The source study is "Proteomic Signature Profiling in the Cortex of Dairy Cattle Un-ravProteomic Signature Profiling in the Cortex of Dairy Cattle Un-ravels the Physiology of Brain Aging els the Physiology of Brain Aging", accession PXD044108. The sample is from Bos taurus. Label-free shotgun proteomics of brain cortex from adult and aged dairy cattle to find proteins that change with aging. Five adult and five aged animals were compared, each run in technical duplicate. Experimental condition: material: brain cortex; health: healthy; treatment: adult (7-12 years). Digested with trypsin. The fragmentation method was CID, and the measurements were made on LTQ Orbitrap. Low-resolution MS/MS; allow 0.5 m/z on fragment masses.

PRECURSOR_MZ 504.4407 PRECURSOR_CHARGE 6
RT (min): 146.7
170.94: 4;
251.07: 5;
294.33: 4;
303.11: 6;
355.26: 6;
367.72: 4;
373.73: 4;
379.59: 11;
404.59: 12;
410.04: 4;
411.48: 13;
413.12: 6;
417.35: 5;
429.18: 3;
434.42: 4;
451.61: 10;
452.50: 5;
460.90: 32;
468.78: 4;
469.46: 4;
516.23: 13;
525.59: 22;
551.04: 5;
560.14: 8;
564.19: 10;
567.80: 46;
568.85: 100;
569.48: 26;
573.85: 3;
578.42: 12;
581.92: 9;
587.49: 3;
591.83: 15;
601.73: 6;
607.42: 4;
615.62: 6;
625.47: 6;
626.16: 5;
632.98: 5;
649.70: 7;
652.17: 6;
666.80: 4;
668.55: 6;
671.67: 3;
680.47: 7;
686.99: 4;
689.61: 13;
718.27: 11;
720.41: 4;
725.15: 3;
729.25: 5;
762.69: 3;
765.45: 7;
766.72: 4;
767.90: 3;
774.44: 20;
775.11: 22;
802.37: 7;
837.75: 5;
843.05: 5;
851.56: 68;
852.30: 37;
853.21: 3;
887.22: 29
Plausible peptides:
* VAAALTKAVEHLDDLPGALSELSDLHAHK (prob. 99%)
Monoisotopic mass: 3020.5931 Da | Error: +2.5 ppm | Explained intensity: 35% | Order not fixed by the main ion series: V1-D13, L19-S20, L22-S23, D24-H26, A27-K29
Ion assignments: 851.56 (b17(2+)), 852.30 (y16(2+)), 460.90 (y8(2+)), 887.22 (b18(2+)), 525.59 (y9(2+)), 774.44 (b15(2+)), 591.83 (b18(3+)), 689.61 (y13(2+)), 718.27 (b14(2+)), 355.26 (y3), 720.41 (y6)